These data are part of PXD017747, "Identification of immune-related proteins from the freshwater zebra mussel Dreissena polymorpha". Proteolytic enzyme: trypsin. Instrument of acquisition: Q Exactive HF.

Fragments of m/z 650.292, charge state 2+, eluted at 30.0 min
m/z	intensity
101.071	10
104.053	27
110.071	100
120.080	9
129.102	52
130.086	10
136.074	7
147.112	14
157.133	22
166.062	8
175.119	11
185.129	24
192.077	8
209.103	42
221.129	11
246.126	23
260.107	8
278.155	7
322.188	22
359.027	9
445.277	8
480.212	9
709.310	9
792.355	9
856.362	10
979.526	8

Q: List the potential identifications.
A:
1. IAMQM[Oxidation]TQSDMK (prob. 0.90)
2. IAM[Oxidation]QMTQSDMK (prob. 0.10)
These differ only in where the modification sits.

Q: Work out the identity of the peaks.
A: 147.11 [y1 +K], 278.16 [y2 +M], 480.21 [y4 +SD], 709.31 [y6 +TQ], 856.36 [y7 +M[Oxidation]], 185.13 [b2 +IA], 129.10 [y1-H2O], 130.09 [y1-NH3], 792.36 [y7-CH4SO], 157.13 [a2], 101.07 [Imm-Q], 104.05 [Imm-M]

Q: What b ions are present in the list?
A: b2.

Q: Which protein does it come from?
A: Uncharacterized protein (DPMN_032664, A0A9D4M2A8), residues 24 to 34.